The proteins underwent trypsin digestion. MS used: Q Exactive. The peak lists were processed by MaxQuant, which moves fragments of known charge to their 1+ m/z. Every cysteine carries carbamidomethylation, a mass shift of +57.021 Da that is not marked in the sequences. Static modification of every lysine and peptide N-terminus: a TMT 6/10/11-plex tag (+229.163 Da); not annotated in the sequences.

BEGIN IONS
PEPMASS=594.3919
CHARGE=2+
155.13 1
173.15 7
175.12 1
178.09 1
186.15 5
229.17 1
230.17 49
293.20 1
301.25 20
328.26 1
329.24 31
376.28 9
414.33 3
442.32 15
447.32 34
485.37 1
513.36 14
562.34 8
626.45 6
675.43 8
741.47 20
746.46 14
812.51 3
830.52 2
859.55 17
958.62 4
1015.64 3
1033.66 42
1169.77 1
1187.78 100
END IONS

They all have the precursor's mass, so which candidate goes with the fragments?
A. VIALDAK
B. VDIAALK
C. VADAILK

A (VIALDAK). b and y ions that find a matching peak: 12 for A, 4 for B and 4 for C.

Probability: 0.99
What each peak is:
- 230.17: whole tag
- 301.25: a1
- 329.24: b1
- 376.28: y1
- 414.33: a2
- 442.32: b2
- 447.32: y2
- 485.37: a3
- 513.36: b3
- 562.34: y3
- 626.45: b4
- 675.43: y4
- 741.47: b5
- 746.46: y5
- 812.51: b6
- 859.55: y6
- 1187.78: prec